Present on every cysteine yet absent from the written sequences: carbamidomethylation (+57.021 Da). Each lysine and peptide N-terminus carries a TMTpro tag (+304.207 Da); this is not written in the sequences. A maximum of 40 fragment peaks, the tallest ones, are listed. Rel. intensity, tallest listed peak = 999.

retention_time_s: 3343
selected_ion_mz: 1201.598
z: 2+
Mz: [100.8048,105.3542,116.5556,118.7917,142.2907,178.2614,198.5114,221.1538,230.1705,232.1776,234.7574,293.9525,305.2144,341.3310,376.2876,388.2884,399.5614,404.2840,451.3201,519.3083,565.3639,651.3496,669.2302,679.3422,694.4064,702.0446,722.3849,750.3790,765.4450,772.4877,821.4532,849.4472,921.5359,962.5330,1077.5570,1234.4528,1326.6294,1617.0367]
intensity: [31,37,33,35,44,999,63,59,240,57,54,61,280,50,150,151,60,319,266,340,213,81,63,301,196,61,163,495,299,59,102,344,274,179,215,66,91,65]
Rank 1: VDCAVLDCEDGVAENK
Conf.: 0.99
Modifications: only the fixed ones
Calculated monoisotopic mass: 2401.1751 Da
Matched intensity: 64%
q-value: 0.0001
Protein's organism: Mus musculus
Neutral mass: 2401.181 Da
Ions assigned:
whole tag	305.2144
a1	376.2876
b1	404.2840
y1	451.3201
b2	519.3083
y2	565.3639
a3	651.3496
b3	679.3422
y3	694.4064
a4	722.3849
b4	750.3790
y4	765.4450
a5	821.4532
b5	849.4472
y6	921.5359
b6	962.5330
b7	1077.5570

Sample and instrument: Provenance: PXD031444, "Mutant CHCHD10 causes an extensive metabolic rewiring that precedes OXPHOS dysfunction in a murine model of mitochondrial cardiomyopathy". The biological source of the sample is Mus musculus. Experimental condition: material: heart. The digest was prepared with trypsin. The spectra come from Orbitrap Fusion Lumos, and fragmentation was by HCD.